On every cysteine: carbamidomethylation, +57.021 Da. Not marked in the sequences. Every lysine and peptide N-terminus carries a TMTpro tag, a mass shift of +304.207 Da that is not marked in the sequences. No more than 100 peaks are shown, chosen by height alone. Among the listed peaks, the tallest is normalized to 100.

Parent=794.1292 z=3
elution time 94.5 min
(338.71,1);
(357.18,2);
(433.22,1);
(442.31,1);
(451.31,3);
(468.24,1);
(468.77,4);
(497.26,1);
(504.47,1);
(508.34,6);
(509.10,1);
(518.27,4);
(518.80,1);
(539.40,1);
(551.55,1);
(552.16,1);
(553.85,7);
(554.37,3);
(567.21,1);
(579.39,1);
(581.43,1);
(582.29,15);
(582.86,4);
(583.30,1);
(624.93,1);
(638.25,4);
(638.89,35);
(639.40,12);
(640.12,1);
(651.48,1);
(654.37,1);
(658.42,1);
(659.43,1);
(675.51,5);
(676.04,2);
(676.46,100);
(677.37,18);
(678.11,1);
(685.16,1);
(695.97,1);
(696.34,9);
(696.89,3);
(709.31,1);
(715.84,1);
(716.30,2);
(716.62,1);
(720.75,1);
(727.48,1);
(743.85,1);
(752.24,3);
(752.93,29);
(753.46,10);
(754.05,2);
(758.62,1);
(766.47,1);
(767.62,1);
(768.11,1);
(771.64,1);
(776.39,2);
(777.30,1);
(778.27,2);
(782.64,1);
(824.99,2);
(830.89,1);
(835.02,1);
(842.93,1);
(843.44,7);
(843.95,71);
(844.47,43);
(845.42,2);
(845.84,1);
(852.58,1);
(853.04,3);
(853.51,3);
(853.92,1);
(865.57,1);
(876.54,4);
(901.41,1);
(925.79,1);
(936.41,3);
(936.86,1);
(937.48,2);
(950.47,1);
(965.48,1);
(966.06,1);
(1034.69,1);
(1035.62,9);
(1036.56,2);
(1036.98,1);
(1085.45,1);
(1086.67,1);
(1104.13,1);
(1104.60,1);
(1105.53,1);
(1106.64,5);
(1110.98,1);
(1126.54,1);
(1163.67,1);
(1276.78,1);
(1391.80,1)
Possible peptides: {"FGEQVAVAGIDLSLPAGK": 0.99}
Modifications: only the fixed ones | Formula: C96[13C]14H180N22[15N]4O31 | Theoretical neutral mass: 2379.3659 Da | Intensity explained: 66% | Backbone bonds with an ion: 11 of 17 | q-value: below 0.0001 | Source protein: Methionine ABC transporter ATP-binding protein (KY5_3561, A0A291QA56) | Residues: 17-34 | Species: Streptomyces formicae | Precursor neutral mass: 2379.366 Da | Residues whose order the peaks leave open: F1-E3, Q4-A6, S13-L14, P15-A16
Identified fragments: y1 451.31 | y2 508.34 | y4 676.46 | y6 876.54 | b3 638.25 | b6(2+) 468.77 | b7 1035.62 | b7(2+) 518.27 | b8 1106.64 | b8(2+) 553.85 | b9(2+) 582.29 | b10(2+) 638.89 | b11(2+) 696.34 | b12(2+) 752.93 | b14(2+) 853.04 | b14-H2O(2+) 843.95 | y4 M+1 677.37 | b7 M+1 1036.56

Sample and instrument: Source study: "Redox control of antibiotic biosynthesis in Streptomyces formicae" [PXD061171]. The specimen is from Streptomyces formicae. Sample details: material: whole-cell biomass; medium: SFM agar; time: 5 days growth. Enzyme used for proteolysis: trypsin. Note that the data were acquired on Orbitrap Eclipse with CID fragmentation. MS2 resolution: low (0.5 m/z tolerance).